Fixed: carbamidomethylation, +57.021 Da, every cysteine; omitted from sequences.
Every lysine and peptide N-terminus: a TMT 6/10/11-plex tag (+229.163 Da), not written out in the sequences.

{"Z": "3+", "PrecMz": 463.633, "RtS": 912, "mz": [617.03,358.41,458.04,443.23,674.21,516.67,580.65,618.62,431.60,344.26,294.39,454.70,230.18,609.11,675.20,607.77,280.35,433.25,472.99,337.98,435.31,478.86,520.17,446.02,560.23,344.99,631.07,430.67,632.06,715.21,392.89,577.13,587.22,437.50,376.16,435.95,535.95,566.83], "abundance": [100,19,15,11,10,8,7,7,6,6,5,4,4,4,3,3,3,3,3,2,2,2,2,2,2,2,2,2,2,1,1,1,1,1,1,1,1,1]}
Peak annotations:
358.41 → b2^2
433.25 → y2
435.31 → b4^2
478.86 → b5^2
520.17 → y3
674.21 → y5
675.20 → y5+i
Possible sequences: {"KQPGSGK": 0.99}
Molecular formula: C53[13C]12H112N13[15N]3O16
Calculated monoisotopic mass: 1387.8756 Da
Precursor neutral mass: 1387.877 Da

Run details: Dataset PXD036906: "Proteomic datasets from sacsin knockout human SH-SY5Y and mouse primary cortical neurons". Taxon: Mus musculus. The digestion used trypsin. Dissociation method: CID. Low-resolution MS/MS; allow 0.5 m/z on fragment masses.